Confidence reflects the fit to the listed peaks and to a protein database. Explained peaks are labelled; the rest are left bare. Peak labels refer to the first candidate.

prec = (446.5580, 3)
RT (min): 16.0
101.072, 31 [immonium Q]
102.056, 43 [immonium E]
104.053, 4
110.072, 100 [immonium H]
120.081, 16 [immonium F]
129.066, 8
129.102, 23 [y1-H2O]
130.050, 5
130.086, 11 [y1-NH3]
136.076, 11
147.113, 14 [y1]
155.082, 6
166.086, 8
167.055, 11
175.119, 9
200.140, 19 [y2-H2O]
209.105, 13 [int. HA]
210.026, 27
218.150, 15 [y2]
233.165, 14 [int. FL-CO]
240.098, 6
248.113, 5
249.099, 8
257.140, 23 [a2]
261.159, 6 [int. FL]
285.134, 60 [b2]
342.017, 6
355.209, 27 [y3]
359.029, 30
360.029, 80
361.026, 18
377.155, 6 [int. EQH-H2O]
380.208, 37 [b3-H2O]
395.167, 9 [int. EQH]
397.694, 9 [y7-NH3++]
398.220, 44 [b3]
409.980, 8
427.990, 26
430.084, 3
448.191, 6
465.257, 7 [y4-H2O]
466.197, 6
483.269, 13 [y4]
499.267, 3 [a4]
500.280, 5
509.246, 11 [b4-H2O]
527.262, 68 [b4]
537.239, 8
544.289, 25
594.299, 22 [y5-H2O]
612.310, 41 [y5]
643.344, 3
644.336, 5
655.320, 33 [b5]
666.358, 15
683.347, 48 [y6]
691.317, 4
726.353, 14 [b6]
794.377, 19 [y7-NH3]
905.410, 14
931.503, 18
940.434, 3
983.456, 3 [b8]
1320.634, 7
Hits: {"HFLEQAEQHAK": "confident, 99%"}
Chemical formula: C59H88N18O18
Theoretical neutral mass: 1336.6524 Da
Backbone bonds with an ion: 9 of 10
Organism: Acanthamoeba castellanii
Measured neutral mass: 1336.652 Da
Order not shown by the fragments: H1-F2

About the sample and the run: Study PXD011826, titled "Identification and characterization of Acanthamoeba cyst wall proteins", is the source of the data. Organism: Acanthamoeba castellanii str. Neff. Conditions of this sample: strain: Neff; material: purified mature cyst walls. Proteins were subjected to digestion with trypsin.